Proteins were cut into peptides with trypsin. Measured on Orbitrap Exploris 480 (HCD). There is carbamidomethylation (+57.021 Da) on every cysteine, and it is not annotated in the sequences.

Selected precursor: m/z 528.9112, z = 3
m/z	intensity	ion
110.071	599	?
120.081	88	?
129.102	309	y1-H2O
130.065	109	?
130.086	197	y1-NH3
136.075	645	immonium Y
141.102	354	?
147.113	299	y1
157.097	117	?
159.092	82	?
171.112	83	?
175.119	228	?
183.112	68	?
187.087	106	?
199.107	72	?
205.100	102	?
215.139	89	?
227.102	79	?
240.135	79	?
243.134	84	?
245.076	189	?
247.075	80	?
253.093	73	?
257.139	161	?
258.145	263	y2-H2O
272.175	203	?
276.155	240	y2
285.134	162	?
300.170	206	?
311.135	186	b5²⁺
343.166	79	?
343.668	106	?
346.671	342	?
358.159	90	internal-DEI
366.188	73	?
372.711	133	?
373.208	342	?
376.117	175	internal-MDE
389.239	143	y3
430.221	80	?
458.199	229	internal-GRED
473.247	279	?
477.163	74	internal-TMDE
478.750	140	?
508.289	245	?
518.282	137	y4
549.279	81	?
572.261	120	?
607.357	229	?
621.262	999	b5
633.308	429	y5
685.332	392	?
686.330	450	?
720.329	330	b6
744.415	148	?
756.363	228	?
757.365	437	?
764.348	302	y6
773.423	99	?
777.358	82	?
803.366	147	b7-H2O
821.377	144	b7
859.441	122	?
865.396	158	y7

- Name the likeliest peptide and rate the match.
  1. YGREDVTMDEIEK	very strong

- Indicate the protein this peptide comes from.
  ATP-dependent translocase ABCB1 (Abcb1a, P21447), residues 486 to 498; it is shared, with other genes numbering 1.

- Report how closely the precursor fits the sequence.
  The m/z calculates to 528.9119, so the error is -1.2 ppm.

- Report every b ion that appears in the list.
  b5, b6 and b7.

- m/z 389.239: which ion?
  Peak at m/z 389.239, assigned y3: the last 3 residues (IEK), charge 1+.